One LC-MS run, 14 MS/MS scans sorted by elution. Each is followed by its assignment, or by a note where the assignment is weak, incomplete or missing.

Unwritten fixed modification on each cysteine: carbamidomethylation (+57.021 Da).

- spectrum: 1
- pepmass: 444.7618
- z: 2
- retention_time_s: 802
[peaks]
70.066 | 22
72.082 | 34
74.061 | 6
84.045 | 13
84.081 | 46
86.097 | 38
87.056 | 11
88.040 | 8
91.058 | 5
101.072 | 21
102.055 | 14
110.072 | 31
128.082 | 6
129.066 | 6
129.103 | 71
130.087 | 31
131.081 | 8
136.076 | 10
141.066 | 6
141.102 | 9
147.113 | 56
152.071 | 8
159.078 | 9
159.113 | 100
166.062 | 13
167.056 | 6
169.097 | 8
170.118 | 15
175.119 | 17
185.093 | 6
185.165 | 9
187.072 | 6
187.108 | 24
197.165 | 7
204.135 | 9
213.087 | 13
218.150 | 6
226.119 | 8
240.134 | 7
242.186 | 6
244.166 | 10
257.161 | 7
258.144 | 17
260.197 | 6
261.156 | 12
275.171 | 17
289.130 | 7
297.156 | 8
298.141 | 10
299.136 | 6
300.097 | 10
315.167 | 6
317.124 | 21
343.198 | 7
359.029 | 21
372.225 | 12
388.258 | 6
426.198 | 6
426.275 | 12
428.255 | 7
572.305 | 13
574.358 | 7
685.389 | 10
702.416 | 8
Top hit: VSQKELGK - 90%
Elemental formula: C38H69N11O13; Backbone bonds with an ion: 5 of 7; Measured neutral mass: 887.509 Da
Fragment matches: 147.113 [y1] | 204.135 [y2] | 574.358 [y5] | 702.416 [y6] | 187.108 [b2] | 315.167 [b3] | 572.305 [b5] | 685.389 [b6] | 343.198 [b6^2] | 129.103 [y1-H2O] | 130.087 [y1-NH3] | 428.255 [y4-H2O] | 169.097 [b2-H2O] | 297.156 [b3-H2O] | 298.141 [b3-NH3] | 159.113 [a2] | 72.082 [imm. V] | 84.045 [imm. E-H2O] | 84.081 [imm. K-NH3] | 86.097 [imm. L/I] | 101.072 [imm. Q] | 102.055 [imm. E]

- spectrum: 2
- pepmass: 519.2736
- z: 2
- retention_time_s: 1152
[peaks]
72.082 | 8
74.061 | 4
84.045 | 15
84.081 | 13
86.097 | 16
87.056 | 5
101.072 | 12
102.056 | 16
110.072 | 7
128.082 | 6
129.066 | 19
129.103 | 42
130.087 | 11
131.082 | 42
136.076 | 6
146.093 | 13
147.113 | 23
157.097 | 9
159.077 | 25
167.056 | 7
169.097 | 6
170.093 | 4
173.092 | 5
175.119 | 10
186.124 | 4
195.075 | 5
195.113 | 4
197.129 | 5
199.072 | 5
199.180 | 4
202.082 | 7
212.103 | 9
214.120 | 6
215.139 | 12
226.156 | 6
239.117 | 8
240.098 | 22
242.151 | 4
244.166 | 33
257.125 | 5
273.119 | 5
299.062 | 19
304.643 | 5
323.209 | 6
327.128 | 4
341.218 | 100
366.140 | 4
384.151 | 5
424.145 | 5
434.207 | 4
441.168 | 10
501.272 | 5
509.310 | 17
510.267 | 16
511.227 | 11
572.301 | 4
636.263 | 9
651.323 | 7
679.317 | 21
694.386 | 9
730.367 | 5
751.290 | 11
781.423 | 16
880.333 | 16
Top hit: QQSGGAPAPPK - 99%
Elemental formula: C44H72N14O15; Backbone bonds with an ion: 6 of 10; From protein: C3H1-type domain-containing protein (CELE_Y53G8AR.9, Q9N3F7); Measured neutral mass: 1036.533 Da
Fragment matches: 147.113 [y1] | 244.166 [y2] | 341.218 [y3] | 509.310 [y5] | 694.386 [y8] | 781.423 [y9] | 257.125 [b2] | 129.103 [y1-H2O] | 130.087 [y1-NH3] | 226.156 [y2-H2O] | 323.209 [y3-H2O] | 239.117 [b2-H2O] | 240.098 [b2-NH3] | 327.128 [b3-NH3] | 384.151 [b4-NH3] | 441.168 [b5-NH3] | 511.227 [b6-H2O] | 679.317 [b8-H2O] | 101.072 [a1] | 510.267 [precursor-H2O^2] | 129.066 [internal GA] | 169.097 [internal AP] | 195.113 [internal PP] | 202.082 [internal SGG] | 273.119 [internal QSG] | 84.045 [imm. Q-NH3] | 84.081 [imm. K-NH3]

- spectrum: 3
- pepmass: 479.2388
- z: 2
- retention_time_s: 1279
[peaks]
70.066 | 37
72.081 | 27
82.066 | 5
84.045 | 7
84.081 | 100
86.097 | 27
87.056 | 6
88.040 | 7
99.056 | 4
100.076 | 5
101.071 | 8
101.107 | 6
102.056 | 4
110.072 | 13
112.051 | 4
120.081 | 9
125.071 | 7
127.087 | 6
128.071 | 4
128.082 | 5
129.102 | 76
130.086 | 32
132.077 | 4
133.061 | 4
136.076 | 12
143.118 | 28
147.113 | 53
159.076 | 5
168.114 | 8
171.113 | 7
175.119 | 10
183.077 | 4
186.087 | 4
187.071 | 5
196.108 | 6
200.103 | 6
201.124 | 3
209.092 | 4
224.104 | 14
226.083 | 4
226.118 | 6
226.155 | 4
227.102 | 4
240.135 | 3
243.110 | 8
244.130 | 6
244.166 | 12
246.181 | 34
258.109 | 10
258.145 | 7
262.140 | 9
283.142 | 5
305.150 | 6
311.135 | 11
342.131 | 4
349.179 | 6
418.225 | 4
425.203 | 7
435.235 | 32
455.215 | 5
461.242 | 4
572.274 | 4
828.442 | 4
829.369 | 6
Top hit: KDAAFYDK - 99%
Elemental formula: C44H64N10O14; Backbone bonds with an ion: 6 of 7; From protein: Protein LSM14 homolog car-1 (car-1, Q9XW17); Measured neutral mass: 956.463 Da
Fragment matches: 147.113 [y1] | 262.140 [y2] | 425.203 [y3] | 572.274 [y4] | 829.369 [y7] | 244.130 [b2] | 129.102 [y1-H2O] | 130.086 [y1-NH3] | 226.118 [b2-H2O] | 227.102 [b2-NH3] | 101.107 [a1] | 84.081 [imm. K-NH3] | 88.040 [imm. D] | 120.081 [imm. F] | 136.076 [imm. Y]

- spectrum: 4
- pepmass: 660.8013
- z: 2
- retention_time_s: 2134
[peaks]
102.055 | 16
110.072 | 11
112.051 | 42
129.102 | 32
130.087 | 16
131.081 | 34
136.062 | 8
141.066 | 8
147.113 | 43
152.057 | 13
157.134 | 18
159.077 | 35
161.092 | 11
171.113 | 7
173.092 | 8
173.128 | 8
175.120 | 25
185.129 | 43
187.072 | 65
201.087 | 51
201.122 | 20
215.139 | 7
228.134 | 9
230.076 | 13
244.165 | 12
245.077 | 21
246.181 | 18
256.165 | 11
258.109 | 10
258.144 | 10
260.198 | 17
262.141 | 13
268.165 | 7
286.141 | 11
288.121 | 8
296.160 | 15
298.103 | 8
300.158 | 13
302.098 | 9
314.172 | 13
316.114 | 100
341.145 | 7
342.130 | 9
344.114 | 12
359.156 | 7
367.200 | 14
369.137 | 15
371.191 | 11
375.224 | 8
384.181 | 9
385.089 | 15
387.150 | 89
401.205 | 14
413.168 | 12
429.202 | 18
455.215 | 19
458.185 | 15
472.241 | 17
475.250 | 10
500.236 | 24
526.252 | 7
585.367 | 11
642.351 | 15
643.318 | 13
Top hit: SADDNETINDVK - 90%
Elemental formula: C52H85N15O25; Backbone bonds with an ion: 4 of 11; From protein: Uncharacterized protein (CELE_Y46G5A.14, Q9U2F4); Measured neutral mass: 1319.588 Da
Fragment matches: 147.113 [y1] | 246.181 [y2] | 475.250 [y4] | 159.077 [b2] | 129.102 [y1-H2O] | 130.087 [y1-NH3] | 401.205 [y7-NH3^2] | 141.066 [b2-H2O] | 131.081 [a2] | 102.055 [imm. E]

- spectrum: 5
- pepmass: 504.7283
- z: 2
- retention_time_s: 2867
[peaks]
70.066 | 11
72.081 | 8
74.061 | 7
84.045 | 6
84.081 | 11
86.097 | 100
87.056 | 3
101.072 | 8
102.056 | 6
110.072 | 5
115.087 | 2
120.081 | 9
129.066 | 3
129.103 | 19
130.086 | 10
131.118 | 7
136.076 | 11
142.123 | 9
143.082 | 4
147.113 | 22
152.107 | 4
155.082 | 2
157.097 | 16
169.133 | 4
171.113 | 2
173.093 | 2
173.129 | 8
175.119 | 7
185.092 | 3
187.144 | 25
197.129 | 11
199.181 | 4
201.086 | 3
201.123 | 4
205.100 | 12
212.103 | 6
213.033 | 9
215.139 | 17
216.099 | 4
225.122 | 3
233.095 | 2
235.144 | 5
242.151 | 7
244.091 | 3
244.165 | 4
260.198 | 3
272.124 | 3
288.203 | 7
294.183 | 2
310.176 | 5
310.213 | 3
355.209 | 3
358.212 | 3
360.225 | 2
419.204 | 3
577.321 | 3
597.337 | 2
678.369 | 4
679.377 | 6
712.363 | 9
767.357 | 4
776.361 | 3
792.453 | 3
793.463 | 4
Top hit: TMDELPM(ox)R - 80%
Measured neutral mass: 1007.442 Da
Fragment matches: 175.119 [y1] | 419.204 [y3] | 776.361 [y6] | 233.095 [b2] | 355.209 [y3-CH4SO] | 597.337 [y5-CH4SO] | 712.363 [y6-CH4SO] | 74.061 [a1] | 205.100 [a2] | 70.066 [imm. P] | 84.045 [imm. E-H2O] | 86.097 [imm. L/I] | 102.056 [imm. E]

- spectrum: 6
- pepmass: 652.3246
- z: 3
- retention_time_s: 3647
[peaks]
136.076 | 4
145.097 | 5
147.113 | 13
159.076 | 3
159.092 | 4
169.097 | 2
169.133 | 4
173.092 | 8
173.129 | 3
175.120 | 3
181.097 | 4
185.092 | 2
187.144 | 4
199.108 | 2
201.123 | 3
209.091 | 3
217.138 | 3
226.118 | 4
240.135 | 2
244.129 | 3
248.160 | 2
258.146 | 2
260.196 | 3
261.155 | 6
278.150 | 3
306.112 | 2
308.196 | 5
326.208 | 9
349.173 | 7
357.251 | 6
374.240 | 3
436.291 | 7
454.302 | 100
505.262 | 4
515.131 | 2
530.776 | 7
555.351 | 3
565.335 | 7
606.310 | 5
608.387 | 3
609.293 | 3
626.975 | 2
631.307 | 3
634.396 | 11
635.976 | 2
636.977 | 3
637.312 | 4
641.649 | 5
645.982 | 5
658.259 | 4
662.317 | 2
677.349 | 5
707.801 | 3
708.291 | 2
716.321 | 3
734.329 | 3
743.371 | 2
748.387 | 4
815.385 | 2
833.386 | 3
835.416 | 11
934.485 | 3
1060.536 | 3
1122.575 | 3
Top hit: TATTSGSQVSTVSAATGVSDK - 99%
Elemental formula: C78H135N23O35; Backbone bonds with an ion: 11 of 20; From protein: Major sperm protein (CELE_F53B6.4, Q9XVN1); Measured neutral mass: 1953.952 Da
Fragment matches: 147.113 [y1] | 349.173 [y3] | 505.262 [y5] | 606.310 [y6] | 677.349 [y7] | 748.387 [y8] | 835.416 [y9] | 934.485 [y10] | 1122.575 [y12] | 173.092 [b2] | 734.329 [b8] | 244.129 [y2-H2O] | 716.321 [b8-H2O] | 815.385 [b9-H2O] | 145.097 [a2] | 240.135 [internal VSA-H2O] | 258.146 [internal VSA]

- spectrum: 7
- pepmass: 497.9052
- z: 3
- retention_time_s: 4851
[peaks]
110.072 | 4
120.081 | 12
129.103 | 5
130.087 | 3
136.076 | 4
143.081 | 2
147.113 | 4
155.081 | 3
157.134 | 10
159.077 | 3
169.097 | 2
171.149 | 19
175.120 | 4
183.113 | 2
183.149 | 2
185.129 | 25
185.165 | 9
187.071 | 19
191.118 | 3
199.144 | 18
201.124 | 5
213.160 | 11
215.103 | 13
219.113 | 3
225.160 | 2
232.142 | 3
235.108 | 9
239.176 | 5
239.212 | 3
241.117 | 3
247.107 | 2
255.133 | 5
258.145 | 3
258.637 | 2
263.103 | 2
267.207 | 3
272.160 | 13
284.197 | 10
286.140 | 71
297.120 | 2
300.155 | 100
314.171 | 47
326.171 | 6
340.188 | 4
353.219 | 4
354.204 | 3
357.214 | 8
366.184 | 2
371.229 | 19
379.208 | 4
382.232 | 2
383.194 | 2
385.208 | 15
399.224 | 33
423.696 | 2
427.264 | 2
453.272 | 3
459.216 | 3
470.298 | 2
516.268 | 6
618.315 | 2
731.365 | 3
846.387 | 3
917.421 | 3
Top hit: QADIFADSQHFGR - 90%
Elemental formula: C65H94N20O21; Backbone bonds with an ion: 7 of 12; From protein: Probable methylcrotonoyl-CoA carboxylase beta chain, mitochondrial (mccc-2, P34385); Measured neutral mass: 1490.694 Da
Fragment matches: 175.120 [y1] | 232.142 [y2] | 379.208 [y3] | 516.268 [y4] | 258.637 [y4^2] | 731.365 [y6] | 366.184 [y6^2] | 846.387 [y7] | 423.696 [y7^2] | 917.421 [y8] | 459.216 [y8^2] | 297.120 [b3-H2O] | 110.072 [imm. H] | 120.081 [imm. F]

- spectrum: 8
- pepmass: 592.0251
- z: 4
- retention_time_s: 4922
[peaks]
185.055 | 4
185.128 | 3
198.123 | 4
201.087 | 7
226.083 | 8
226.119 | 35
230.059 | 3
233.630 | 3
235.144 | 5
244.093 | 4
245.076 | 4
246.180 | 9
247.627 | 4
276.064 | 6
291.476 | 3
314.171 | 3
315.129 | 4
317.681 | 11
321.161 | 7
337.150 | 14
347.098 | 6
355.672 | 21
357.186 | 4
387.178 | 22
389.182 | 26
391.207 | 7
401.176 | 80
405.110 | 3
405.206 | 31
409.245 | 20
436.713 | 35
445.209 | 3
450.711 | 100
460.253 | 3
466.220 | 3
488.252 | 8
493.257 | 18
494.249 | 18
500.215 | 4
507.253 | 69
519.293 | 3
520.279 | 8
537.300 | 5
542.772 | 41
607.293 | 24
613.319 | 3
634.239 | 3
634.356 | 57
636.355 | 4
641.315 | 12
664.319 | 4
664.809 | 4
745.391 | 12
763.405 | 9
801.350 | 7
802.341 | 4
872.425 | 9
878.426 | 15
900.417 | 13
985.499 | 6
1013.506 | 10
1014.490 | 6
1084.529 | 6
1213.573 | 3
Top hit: REAHFCVLAENCDEPQYVK - 99%
Elemental formula: C101H153N29O33S2; Backbone bonds with an ion: 15 of 18; From protein: Small ribosomal subunit protein eS12 (rps-12, P49196); Measured neutral mass: 2364.071 Da
Fragment matches: 246.180 [y2] | 409.245 [y3] | 537.300 [y4] | 634.356 [y5] | 317.681 [y5^2] | 763.405 [y6] | 878.426 [y7] | 357.186 [b3] | 494.249 [b4] | 247.627 [b4^2] | 641.315 [b5] | 321.161 [b5^2] | 801.350 [b6] | 401.176 [b6^2] | 900.417 [b7] | 450.711 [b7^2] | 1013.506 [b8] | 507.253 [b8^2] | 1084.529 [b9] | 542.772 [b9^2] | 1213.573 [b10] | 607.293 [b10^2] | 664.319 [b11^2] | 519.293 [y4-H2O] | 520.279 [y4-NH3] | 745.391 [y6-H2O] | 613.319 [a5] | 872.425 [a7] | 985.499 [a8] | 185.128 [internal LA] | 198.123 [internal PQ-CO] | 201.087 [internal EA] | 226.083 [internal EN-H2O] | 226.119 [internal PQ] | 244.093 [internal EN] | 245.076 [internal DE] | 276.064 [internal CD] | 314.171 [internal LAE] | 315.129 [internal AEN] | 389.182 [internal PQY] | 405.110 [internal CDE] | 488.252 [internal PQYV]

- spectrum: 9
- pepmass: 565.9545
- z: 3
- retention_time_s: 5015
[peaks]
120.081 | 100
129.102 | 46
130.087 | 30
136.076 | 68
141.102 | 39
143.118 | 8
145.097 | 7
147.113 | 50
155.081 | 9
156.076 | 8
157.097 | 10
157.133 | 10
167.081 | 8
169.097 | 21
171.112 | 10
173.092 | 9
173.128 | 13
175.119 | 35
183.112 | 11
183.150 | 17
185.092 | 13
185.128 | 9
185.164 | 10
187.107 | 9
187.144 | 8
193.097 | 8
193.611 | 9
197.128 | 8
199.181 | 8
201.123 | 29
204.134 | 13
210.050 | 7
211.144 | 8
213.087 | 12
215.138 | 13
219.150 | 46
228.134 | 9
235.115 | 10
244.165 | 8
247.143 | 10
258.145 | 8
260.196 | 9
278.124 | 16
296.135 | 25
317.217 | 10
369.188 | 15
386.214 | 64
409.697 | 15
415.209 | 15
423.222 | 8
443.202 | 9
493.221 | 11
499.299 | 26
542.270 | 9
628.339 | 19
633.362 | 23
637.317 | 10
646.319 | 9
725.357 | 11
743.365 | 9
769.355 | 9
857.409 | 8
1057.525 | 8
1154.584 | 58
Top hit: VFSAHPSLNDELPNR - 99%
Elemental formula: C74H114N22O24; Backbone bonds with an ion: 10 of 14; From protein: Flavin-containing monooxygenase (fmo-2, G5EBJ9); Measured neutral mass: 1694.842 Da
Fragment matches: 175.119 [y1] | 386.214 [y3] | 193.611 [y3^2] | 499.299 [y4] | 628.339 [y5] | 743.365 [y6] | 857.409 [y7] | 1057.525 [y9] | 1154.584 [y10] | 646.319 [y11^2] | 725.357 [y13^2] | 247.143 [b2] | 542.270 [b5] | 369.188 [y3-NH3] | 637.317 [y11-H2O^2] | 219.150 [a2] | 278.124 [internal SAH-H2O] | 296.135 [internal SAH] | 443.202 [internal FSAH] | 120.081 [imm. F]

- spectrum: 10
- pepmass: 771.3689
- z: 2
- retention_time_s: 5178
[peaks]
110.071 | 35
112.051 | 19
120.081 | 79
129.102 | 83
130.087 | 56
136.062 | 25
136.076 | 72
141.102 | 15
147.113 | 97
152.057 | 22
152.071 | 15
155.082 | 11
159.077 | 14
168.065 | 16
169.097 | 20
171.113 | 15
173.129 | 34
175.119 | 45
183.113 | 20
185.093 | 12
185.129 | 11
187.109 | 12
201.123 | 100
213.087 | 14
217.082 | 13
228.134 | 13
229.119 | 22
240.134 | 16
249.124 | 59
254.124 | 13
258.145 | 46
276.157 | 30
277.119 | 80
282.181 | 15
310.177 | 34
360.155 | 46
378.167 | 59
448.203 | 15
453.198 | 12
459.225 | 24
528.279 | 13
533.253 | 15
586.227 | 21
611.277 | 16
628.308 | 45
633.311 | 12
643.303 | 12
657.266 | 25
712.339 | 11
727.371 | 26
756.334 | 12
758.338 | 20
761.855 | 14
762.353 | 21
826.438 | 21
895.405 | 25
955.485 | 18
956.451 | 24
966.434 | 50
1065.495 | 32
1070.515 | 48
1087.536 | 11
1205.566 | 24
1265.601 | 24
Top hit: FETVVAHDDFAYK - 99%
Elemental formula: C72H100N16O22; Backbone bonds with an ion: 10 of 12; From protein: Ground-like domain-containing protein (grd-10, O44471); Measured neutral mass: 1540.723 Da
Fragment matches: 147.113 [y1] | 310.177 [y2] | 528.279 [y4] | 643.303 [y5] | 758.338 [y6] | 895.405 [y7] | 448.203 [y7^2] | 966.434 [y8] | 1065.495 [y9] | 533.253 [y9^2] | 1265.601 [y11] | 633.311 [y11^2] | 277.119 [b2] | 378.167 [b3] | 129.102 [y1-H2O] | 130.087 [y1-NH3] | 360.155 [b3-H2O] | 459.225 [b4-H2O] | 249.124 [a2] | 762.353 [precursor-H2O^2] | 171.113 [internal VA] | 173.129 [internal TV-CO] | 183.113 [internal TV-H2O] | 201.123 [internal TV] | 110.071 [imm. H] | 120.081 [imm. F] | 136.076 [imm. Y]

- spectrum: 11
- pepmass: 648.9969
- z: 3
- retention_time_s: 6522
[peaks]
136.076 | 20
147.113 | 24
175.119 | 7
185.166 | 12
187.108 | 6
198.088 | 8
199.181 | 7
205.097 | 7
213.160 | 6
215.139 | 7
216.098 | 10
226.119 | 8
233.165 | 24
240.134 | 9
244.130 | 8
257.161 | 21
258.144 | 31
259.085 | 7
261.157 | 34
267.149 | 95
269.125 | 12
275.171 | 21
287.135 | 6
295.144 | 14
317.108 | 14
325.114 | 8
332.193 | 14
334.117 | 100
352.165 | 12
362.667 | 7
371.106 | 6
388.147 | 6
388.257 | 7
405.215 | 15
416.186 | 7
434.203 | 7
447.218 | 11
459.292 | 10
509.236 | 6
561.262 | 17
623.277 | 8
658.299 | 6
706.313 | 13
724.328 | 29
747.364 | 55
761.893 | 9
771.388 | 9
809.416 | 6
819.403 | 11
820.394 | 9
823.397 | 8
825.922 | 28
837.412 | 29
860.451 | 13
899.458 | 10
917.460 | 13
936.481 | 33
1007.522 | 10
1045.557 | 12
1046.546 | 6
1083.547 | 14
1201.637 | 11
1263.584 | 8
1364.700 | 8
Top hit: FFGASAYGVKDDVEAIQK - 99%
Elemental formula: C89H133N21O28; Backbone bonds with an ion: 12 of 17; From protein: Cathepsin B-like cysteine proteinase 6 (cpr-6, P43510); Measured neutral mass: 1943.969 Da
Fragment matches: 147.113 [y1] | 275.171 [y2] | 388.257 [y3] | 459.292 [y4] | 917.460 [y8] | 1045.557 [y9] | 1201.637 [y11] | 1364.700 [y12] | 761.893 [y14^2] | 825.922 [y16^2] | 899.458 [y17^2] | 295.144 [b2] | 352.165 [b3] | 257.161 [y2-H2O] | 258.144 [y2-NH3] | 267.149 [a2] | 198.088 [internal GAS-H2O] | 216.098 [internal GAS] | 287.135 [internal GASA] | 136.076 [imm. Y]

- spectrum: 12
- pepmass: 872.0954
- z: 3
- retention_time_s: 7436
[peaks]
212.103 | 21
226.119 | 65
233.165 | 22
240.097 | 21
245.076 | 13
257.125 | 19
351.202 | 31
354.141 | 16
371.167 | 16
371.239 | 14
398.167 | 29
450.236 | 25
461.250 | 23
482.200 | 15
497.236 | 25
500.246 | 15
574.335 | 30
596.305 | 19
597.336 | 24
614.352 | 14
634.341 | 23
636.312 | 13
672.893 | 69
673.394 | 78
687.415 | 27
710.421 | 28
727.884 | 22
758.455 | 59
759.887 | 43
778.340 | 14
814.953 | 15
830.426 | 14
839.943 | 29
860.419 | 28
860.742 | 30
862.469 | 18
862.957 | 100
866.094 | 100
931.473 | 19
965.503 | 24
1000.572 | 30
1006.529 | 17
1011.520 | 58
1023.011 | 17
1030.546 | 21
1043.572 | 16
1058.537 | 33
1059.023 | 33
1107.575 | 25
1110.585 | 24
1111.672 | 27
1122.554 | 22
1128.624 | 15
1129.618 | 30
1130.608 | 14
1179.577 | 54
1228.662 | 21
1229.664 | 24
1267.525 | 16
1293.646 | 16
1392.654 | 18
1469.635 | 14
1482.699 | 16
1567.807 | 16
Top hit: QQNQADQERADMAQEIALLQASR - 99%
Elemental formula: C105H176N36O40S; Backbone bonds with an ion: 11 of 22; From protein: Myosin-11 (nmy-1, Q20641); Measured neutral mass: 2613.264 Da
Fragment matches: 461.250 [y4] | 574.335 [y5] | 687.415 [y6] | 758.455 [y7] | 1000.572 [y9] | 1128.624 [y10] | 965.503 [y17^2] | 1023.011 [y18^2] | 1058.537 [y19^2] | 1122.554 [y20^2] | 1179.577 [y21^2] | 257.125 [b2] | 371.167 [b3] | 240.097 [b2-NH3] | 354.141 [b3-NH3] | 482.200 [b4-NH3] | 1267.525 [b11-NH3] | 1469.635 [b13-NH3] | 866.094 [precursor-H2O^3]
Looks chimeric with: FLDEQVGEDLPEPVR (2+, m/z 871.94): 371.239 [y3] | 597.336 [y5] | 710.421 [y6] | 1011.520 [y9] | 1110.585 [y10]

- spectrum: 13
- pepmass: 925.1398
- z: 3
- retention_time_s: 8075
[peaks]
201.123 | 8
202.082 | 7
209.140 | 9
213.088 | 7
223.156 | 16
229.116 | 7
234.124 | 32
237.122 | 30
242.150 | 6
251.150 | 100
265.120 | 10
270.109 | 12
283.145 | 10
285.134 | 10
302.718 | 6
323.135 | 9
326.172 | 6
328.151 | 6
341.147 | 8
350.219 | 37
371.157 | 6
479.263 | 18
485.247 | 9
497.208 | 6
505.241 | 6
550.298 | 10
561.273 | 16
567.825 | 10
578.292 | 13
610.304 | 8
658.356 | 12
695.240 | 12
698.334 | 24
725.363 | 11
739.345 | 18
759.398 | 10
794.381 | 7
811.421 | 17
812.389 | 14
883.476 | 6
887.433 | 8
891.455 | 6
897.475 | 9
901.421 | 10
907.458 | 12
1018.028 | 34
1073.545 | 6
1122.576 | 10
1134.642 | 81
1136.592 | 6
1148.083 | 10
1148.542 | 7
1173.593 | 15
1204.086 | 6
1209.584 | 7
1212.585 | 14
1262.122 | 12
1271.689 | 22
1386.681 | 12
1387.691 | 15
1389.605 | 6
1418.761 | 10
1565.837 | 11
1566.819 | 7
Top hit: IHVEMEPGDTVFFHPILIHGSGANR - 99%
Elemental formula: C125H189N35O35S; Backbone bonds with an ion: 13 of 24; From protein: Probable phytanoyl-CoA dioxygenase (ZK550.6, O62515); Measured neutral mass: 2772.398 Da
Fragment matches: 561.273 [y6] | 698.334 [y7] | 811.421 [y8] | 1134.642 [y11] | 567.825 [y11^2] | 1271.689 [y12] | 1418.761 [y13] | 1565.837 [y14] | 883.476 [y16^2] | 1018.028 [y19^2] | 1148.083 [y21^2] | 1212.585 [y22^2] | 1262.122 [y23^2] | 251.150 [b2] | 350.219 [b3] | 479.263 [b4] | 610.304 [b5] | 739.345 [b6] | 794.381 [y8-NH3] | 1073.545 [y20-H2O^2] | 1204.086 [y22-NH3^2] | 223.156 [a2] | 201.123 [internal TV] | 202.082 [internal GSG] | 229.116 [internal VE] | 270.109 [internal PGD] | 285.134 [internal FH] | 371.157 [internal PGDT]

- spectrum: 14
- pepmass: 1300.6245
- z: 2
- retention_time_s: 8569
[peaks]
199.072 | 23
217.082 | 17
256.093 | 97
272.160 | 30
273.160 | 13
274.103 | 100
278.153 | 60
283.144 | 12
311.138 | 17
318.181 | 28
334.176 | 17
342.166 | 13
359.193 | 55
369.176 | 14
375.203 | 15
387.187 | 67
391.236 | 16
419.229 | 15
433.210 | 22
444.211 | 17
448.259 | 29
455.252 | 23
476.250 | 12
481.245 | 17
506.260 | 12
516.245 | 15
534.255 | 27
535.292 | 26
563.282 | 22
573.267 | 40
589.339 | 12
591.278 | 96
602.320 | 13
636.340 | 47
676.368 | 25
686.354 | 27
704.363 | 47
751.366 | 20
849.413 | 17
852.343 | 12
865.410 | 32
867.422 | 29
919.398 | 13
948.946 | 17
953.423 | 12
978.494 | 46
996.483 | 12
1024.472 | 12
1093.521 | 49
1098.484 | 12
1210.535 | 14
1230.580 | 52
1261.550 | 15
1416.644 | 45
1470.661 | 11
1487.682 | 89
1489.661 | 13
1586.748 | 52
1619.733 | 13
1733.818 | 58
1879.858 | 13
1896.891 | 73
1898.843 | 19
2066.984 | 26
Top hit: DTGLFGIYFVADAHDLNDTSGIMK - 99%
Elemental formula: C116H174N28O38S; Backbone bonds with an ion: 20 of 23; From protein: Cytochrome b-c1 complex subunit 1, mitochondrial (ucr-1, P98080); Measured neutral mass: 2599.234 Da
Fragment matches: 278.153 [y2] | 391.236 [y3] | 448.259 [y4] | 535.292 [y5] | 636.340 [y6] | 751.366 [y7] | 865.410 [y8] | 978.494 [y9] | 1093.521 [y10] | 1230.580 [y11] | 1416.644 [y13] | 1487.682 [y14] | 1586.748 [y15] | 1733.818 [y16] | 1896.891 [y17] | 948.946 [y17^2] | 2066.984 [y19] | 217.082 [b2] | 274.103 [b3] | 387.187 [b4] | 534.255 [b5] | 591.278 [b6] | 704.363 [b7] | 867.422 [b8] | 1470.661 [y14-NH3] | 1879.858 [y17-NH3] | 199.072 [b2-H2O] | 256.093 [b3-H2O] | 369.176 [b4-H2O] | 516.245 [b5-H2O] | 573.267 [b6-H2O] | 686.354 [b7-H2O] | 849.413 [b8-H2O] | 996.483 [b9-H2O] | 1024.472 [b19-H2O^2] | 359.193 [a4] | 506.260 [a5] | 563.282 [a6] | 676.368 [a7] | 272.160 [internal TGL] | 283.144 [internal YF-CO] | 311.138 [internal YF] | 318.181 [internal GLF] | 334.176 [internal GIY] | 375.203 [internal GLFG] | 419.229 [internal TGLF] | 433.210 [internal FVAD] | 444.211 [internal LNDT] | 481.245 [internal FGIY]

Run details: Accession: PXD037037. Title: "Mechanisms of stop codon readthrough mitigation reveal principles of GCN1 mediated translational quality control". The study's record names Caenorhabditis elegans and Homo sapiens. Protease used: trypsin. Run on Q Exactive HF, fragmented with HCD.